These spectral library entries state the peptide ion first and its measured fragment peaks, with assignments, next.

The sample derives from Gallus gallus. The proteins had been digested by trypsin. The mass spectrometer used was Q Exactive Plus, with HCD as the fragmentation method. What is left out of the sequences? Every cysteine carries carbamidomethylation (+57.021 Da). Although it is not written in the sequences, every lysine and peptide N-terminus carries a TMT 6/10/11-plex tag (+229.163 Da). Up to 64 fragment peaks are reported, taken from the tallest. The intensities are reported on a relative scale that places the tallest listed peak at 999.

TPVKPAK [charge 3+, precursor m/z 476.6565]
102.055 41
110.071 495
112.087 68
116.071 45
120.081 76
136.075 101
156.122 41
158.092 67
167.055 41
169.133 42
173.150 59
175.118 335
175.156 83
176.159 101
188.160 46
229.166 43
230.170 968 tag ion
230.193 54
239.093 54
248.180 139
287.192 87
299.061 51
303.221 203 a1
331.217 483 b1
376.275 342 y1
423.244 789
428.803 71
430.288 62 y2-NH3
433.299 47
442.801 152 b4^2+
444.253 162
445.257 175
447.311 73 y2
451.316 128 y4^2+
461.983 237
470.652 134 p-H2O^3+
499.343 40 a3
503.280 72
527.339 69 b3
535.851 45
544.364 546 y3
548.870 119
549.374 999 y6^2+
554.383 70 internal-PVK
574.354 48
599.901 177
602.351 46
611.894 44
613.906 89
617.894 41
626.910 70
627.851 48
634.902 60
635.417 408
635.917 814
687.359 46
688.361 57
727.473 45
729.484 53
940.618 132
942.631 124
943.614 48
1113.685 65
1117.720 98
How sure: 0.99

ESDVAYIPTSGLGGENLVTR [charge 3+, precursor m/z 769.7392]
110.071 74
111.949 16
119.049 26
120.081 18
136.075 587 imm Y
144.524 28
171.076 16
171.112 118 internal-VA
175.119 77 y1
181.097 68 internal-PT-H2O
199.107 102 internal-PT
230.170 83 tag ion
248.180 25
259.139 21 y2-NH3
268.128 71
270.145 17
276.166 62 y2
286.140 17 internal-DVA
325.149 54
343.161 48 internal-PTSG
359.213 37 b1
366.191 32
375.234 55 y3
376.275 44
428.249 63 internal-NLVT
438.233 19
446.245 17 b2
456.244 24 internal-ENLV
471.218 18
488.316 23 y4
523.344 20
525.266 17
560.269 16
561.270 261 b3
570.214 15
598.207 25
602.361 90 y5
650.844 93 y13^2+
659.342 22
660.339 249 b4
703.378 47 a5
730.374 57
731.375 999 b5
788.424 128 y7
828.422 17 y8-NH3
840.518 30
841.519 44
845.445 470 y8
866.443 170 a6
893.438 55
894.438 938 b6
926.450 18
940.589 29
958.528 82 y9
979.527 59 a7
980.510 22
1006.524 18
1007.522 343 b7
1015.550 183 y10
1102.582 229 y11
1203.630 132 y12
1213.614 39
1282.676 77 y13-H2O
1300.683 595 y13
How sure: 0.99

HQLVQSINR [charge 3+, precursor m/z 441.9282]
101.071 289 imm Q
110.071 547 imm H
112.087 100 imm R-NH3
113.071 42
115.087 40
116.071 74
120.081 96
136.076 162
158.092 131 y1-NH3
170.120 77
173.127 42
175.118 456 y1
175.157 46
176.159 62
184.117 85 b1^2+
185.165 38
192.631 168
223.159 46
230.170 492 tag ion
234.150 166
248.147 616 b2^2+
248.180 158
255.108 76
258.676 110
264.179 41
272.134 86 y2-NH3
282.178 177
289.161 54 y2
290.692 222
294.668 237
304.689 150 b3^2+
329.236 39
339.232 87 a1
340.228 38
343.255 74
367.228 470 b1
376.277 179
385.216 40 y3-NH3
402.249 56 y3
409.735 74 b5-NH3^2+
410.236 999
410.746 44
424.252 39
425.244 71
425.494 40
438.267 42
447.311 44
472.243 44
489.275 276 y4
495.287 568 b2
505.310 39
514.951 40
562.314 44
567.313 44
583.824 44
599.325 108 y5-H2O
600.311 147 y5-NH3
608.369 226 b3
617.334 406 y5
662.341 58
716.407 219 y6
725.421 50
734.437 62
829.495 40 y7
How sure: 0.99

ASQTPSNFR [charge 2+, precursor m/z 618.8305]
100.151 37
102.466 37
112.087 89 imm R-NH3
116.070 51
119.941 39
119.949 65
120.081 274 imm F
158.092 145 y1-NH3
175.118 410 y1
176.159 41
185.092 53 internal-PS
188.159 124
190.098 50
229.167 40
230.170 555 tag ion
271.140 46
273.211 248 a1
281.125 81 internal-PSN-H2O
299.135 140 internal-PSN
300.169 57
301.207 319 b1
305.160 102 y2-NH3
322.189 65 y2
380.711 39
388.239 202 b2
402.181 50
418.208 62
419.204 85 y3-NH3
446.201 75 internal-PSNF
488.301 137 a3
516.296 330 b3
543.254 54
560.279 52
573.320 148
586.259 97
589.352 151
596.816 403
599.327 65 b4-H2O
603.289 246 y5-NH3
603.826 79
609.823 239 p-H2O^2+
721.364 147 y6
773.436 54 a6
801.425 138 b6
849.420 84 y7
887.473 57 a7
897.449 56 b7-H2O
915.467 259 b7
936.449 386 y8
963.476 43
1007.485 224
1034.515 65
1035.494 122
1061.501 134
1062.510 160
1078.526 391
1079.528 999
1082.551 48
How sure: 0.99

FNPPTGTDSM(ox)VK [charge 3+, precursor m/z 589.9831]
101.071 44
110.071 102
120.081 122 imm F
133.042 50
136.076 84
154.049 55
158.091 56
175.119 154
188.158 60
230.170 672 tag ion
235.071 52
248.179 97
279.693 52
294.667 48
315.256 68
318.120 45
323.208 70
343.254 125
349.240 54 a1
358.225 62
375.270 55
376.275 833 y1
377.234 173 b1
384.713 60
413.221 46
434.215 49
459.307 55
463.287 92 a2
475.342 479 y2
485.324 49
490.275 53
491.281 999 b2
492.277 146
548.793 75
555.768 67
558.365 107
562.630 50
567.958 63
568.292 727
588.331 103 b3
606.301 51
607.290 74
608.778 51
622.370 50 y3
627.391 52
645.414 98 y4-CH4SO
673.297 67
709.411 56 y4
742.409 58
745.411 129
760.424 74
772.872 83
773.374 196
773.874 225
786.434 145 b5
787.426 47
836.371 79
843.457 75 b6
944.487 47 b7
1019.542 63
1020.519 113
1021.504 180
1023.488 63
1059.507 54
How sure: 0.99